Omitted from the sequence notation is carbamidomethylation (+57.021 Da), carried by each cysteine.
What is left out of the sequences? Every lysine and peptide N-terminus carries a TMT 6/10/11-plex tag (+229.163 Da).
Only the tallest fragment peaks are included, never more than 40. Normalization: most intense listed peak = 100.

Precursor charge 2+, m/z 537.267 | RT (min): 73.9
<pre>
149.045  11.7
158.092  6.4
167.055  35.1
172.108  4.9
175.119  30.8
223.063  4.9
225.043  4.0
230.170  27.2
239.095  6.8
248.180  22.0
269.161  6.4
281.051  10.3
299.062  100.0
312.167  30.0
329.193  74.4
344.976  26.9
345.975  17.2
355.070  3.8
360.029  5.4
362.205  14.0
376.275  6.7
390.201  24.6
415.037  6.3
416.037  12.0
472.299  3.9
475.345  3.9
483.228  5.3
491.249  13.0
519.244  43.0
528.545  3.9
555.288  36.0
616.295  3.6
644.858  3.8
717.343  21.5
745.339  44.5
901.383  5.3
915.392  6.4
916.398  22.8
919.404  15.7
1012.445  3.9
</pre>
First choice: CEPEPGR - good, 95%
Modified residues: only the fixed ones | Elemental formula: C41[13C]4H73N12[15N]O15S | Monoisotopic mass: 1072.5174 Da | Source protein: TBC1 domain family member 1 (TBC1D1, Q86TI0) | Measured neutral mass: 1072.519 Da
Peaks accounted for: 329.193 = y3; 745.339 = b4; 519.244 = b2; 555.288 = y5; 175.119 = y1; 312.167 = y3-NH3; 230.170 = tag ion; 390.201 = b1; 717.343 = a4; 362.205 = a1; 491.249 = a2; 158.092 = y1-NH3; 616.295 = b3

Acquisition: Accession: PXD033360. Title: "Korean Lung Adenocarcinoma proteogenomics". The sample material stems from Homo sapiens. Sample details: material: lung tissue; clinical group: never-smoker lung adenocarcinoma without EGFR or ALK alteration; extract: tryptic peptides, high-pH reversed-phase fraction, global proteome; fraction: 23. Proteolysis was carried out with trypsin. Acquisition: HCD on Q Exactive.